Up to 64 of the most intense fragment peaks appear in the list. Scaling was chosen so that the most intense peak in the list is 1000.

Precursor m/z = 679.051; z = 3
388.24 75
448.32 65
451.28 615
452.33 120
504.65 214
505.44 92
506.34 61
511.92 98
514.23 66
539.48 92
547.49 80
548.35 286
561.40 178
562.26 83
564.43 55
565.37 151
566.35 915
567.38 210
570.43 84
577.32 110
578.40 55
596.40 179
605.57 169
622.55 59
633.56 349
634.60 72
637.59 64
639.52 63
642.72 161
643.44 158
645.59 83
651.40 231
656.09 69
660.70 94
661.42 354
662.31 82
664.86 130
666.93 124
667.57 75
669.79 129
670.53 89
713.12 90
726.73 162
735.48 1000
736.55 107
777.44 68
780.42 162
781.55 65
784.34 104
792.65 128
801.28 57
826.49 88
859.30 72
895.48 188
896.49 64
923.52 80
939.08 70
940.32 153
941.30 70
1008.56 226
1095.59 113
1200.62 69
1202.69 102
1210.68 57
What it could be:
  (+304.21)-NTLFN(+0.98)LSNFLDK(+304.21) - medium
  (+304.21)-N(+0.98)TLFNLSNFLDK(+304.21) - very low
Same sequence; the site is what is uncertain.
Interpreted peaks (best match): 451.28 -> y(1); 566.35 -> y(2); 826.49 -> y(4); 514.23 -> y(6)(2+); 633.56 -> b(3); 780.42 -> b(4); 895.48 -> b(5); 1008.56 -> b(6); 1095.59 -> b(7); 605.57 -> b(8)(2+); 735.48 -> b(10)(2+); 661.42 -> y(3)-18; 923.52 -> y(5)-17; 539.48 -> b(7)-18(2+); 596.40 -> b(8)-18(2+); 548.35 -> b(7)(2+) or y(2)-18; 452.33 -> y(1)+i; 567.38 -> y(2)+i; 634.60 -> b(3)+i; 662.31 -> y(3)-18+i; 781.55 -> b(4)+i; 896.49 -> b(5)+i

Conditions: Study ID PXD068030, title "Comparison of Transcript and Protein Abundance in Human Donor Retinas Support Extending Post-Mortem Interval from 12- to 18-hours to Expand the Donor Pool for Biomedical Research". Derived from Homo sapiens. Sample conditions: material: retina (macular punch inferior to fovea); mixed in multiplex: post-mortem interval 12 h and 18 h, 7 donors; fraction: high pH fraction 34% acetonitrile. Digested with trypsin. Note that the data were acquired on Orbitrap Eclipse with CID fragmentation. Fragment masses are of low resolution, good to about 0.5 m/z.